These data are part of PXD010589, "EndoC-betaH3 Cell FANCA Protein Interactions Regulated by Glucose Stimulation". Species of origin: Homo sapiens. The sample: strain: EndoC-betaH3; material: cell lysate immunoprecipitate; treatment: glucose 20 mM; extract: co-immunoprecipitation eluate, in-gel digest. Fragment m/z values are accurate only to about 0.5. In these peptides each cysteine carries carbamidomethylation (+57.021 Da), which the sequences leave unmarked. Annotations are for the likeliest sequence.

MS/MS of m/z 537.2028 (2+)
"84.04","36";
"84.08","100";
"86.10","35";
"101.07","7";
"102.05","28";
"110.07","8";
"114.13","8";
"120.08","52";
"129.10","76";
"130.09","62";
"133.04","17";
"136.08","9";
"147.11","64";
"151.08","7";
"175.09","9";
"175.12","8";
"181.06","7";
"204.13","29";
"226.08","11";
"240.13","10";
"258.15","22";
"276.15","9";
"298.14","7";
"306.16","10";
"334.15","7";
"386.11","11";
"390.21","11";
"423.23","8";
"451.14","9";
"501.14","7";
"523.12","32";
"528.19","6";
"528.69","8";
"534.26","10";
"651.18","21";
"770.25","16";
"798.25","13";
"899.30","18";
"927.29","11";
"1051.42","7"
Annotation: y_1+ +K = 147.11; b_2+ +EQ = 258.15; b_3+ +Q = 386.11; b_4+ +D = 501.14; b_7+ +QS(ph)M = 927.29; y_1-H2O+ = 129.10; y_6-H2O+ = 798.25; b_2-H2O+ = 240.13; a_1+ = 102.05; a_7+ = 899.30; prec-H2O++ = 528.19
Assignment: EQQDQS(ph)MK, probability 80%; or SSEY(ph)HENK, probability 5%
The evidence is split between these peptides.
Precursor neutral mass: 1072.391 Da